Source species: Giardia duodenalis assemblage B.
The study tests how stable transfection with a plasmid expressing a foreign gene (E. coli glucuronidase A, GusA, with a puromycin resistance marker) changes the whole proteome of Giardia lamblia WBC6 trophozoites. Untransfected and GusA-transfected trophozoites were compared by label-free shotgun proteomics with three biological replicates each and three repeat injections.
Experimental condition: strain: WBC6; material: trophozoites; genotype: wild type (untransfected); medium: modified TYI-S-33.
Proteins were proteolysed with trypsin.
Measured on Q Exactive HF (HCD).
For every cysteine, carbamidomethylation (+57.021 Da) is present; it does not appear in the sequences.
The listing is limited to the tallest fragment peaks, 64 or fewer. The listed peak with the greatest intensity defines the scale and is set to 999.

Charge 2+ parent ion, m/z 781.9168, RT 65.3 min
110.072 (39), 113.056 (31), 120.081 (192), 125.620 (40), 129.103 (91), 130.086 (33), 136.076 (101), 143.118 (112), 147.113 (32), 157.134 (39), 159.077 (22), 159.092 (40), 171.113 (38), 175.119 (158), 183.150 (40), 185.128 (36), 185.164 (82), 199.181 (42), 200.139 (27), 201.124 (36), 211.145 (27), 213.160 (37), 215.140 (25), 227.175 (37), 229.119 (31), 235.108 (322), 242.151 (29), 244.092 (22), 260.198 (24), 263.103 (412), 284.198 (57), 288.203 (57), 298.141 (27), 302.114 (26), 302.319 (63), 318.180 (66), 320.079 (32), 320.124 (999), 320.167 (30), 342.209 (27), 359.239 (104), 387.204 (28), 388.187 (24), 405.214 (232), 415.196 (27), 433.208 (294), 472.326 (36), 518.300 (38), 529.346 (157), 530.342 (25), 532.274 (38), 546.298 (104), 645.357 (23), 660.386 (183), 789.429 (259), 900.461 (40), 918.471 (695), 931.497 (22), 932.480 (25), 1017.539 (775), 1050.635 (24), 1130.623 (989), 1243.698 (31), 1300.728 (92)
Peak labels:
ion	m/z
y1 +R	175.119
y2 +L	288.203
y3 +A	359.239
y4 +L	472.326
y5 +G	529.346
y6 +M	660.386
y7 +E	789.429
y8 +E	918.471
y9 +V	1017.539
y10 +L	1130.623
y11 +I	1243.698
y12 +G	1300.728
b2 +DF	263.103
b3 +G	320.124
b4 +I	433.208
b5 +L	546.298
b6 +V	645.357
y8-18	900.461
b3-18	302.114
b4-18	415.196
a2	235.108
a4	405.214
a5	518.300
internal GI-28	143.118
internal LA-28	157.134
internal GI	171.113
internal LA	185.128
internal LV-28	185.164
internal IL-28	199.181
internal VE-28	201.124
internal LV	213.160
internal IL	227.175
internal VE	229.119
internal GLA	242.151
internal GIL	284.198
internal FGI	318.180
imm. F	120.081
ID: DFGILVEEMGLALR, probability 0.99
Elemental formula: C70H115N17O21S; Calculated mass: 1561.8174 Da; Share of listed intensity explained: 88%; Cleavages seen: 12 of 13; From protein: Peroxiredoxin 1/thioredoxin peroxidase (QR46_1347, A0A132NX20); Protein's organism: Giardia duodenalis